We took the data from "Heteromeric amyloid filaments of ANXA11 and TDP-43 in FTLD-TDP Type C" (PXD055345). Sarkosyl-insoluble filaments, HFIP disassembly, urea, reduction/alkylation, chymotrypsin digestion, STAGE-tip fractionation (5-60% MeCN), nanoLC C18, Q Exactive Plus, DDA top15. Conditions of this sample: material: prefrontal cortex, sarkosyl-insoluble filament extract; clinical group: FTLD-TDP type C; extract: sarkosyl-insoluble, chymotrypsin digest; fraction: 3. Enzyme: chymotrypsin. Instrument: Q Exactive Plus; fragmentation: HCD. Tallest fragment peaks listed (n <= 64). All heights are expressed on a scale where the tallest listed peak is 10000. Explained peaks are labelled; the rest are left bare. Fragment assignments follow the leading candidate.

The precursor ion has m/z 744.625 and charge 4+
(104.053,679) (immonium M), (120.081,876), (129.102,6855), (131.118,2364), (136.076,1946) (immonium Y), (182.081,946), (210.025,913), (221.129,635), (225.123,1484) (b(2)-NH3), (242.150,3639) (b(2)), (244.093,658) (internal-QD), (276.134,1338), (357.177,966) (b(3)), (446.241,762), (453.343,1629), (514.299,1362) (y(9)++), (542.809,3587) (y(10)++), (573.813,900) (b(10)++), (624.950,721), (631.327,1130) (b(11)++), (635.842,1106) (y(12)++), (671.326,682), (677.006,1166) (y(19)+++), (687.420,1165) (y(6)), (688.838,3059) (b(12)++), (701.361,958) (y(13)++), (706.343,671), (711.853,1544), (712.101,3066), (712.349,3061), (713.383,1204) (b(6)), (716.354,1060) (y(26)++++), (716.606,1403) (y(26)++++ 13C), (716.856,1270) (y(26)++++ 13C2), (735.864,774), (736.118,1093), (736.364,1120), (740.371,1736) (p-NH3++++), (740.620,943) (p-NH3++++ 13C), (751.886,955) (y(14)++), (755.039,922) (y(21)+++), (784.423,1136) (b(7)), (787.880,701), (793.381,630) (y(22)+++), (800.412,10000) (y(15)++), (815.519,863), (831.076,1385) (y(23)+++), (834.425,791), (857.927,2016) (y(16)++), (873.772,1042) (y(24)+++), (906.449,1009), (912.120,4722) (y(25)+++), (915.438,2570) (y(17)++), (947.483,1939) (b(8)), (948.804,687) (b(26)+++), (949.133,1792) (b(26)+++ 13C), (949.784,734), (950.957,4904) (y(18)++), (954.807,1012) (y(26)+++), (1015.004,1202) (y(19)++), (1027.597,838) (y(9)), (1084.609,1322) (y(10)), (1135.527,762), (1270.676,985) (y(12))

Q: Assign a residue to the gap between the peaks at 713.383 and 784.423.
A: The residue mass of alanine (A) is 71.037, which matches the gap of 71.040.

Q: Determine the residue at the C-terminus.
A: Leucine or isoleucine, L/I.

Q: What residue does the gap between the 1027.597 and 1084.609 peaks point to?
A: For a gap of 57.012, the match is glycine (G), with residue mass 57.021.

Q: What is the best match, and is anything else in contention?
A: IQDKLDAYKADDPTMGEGPDKARSQLL 0.99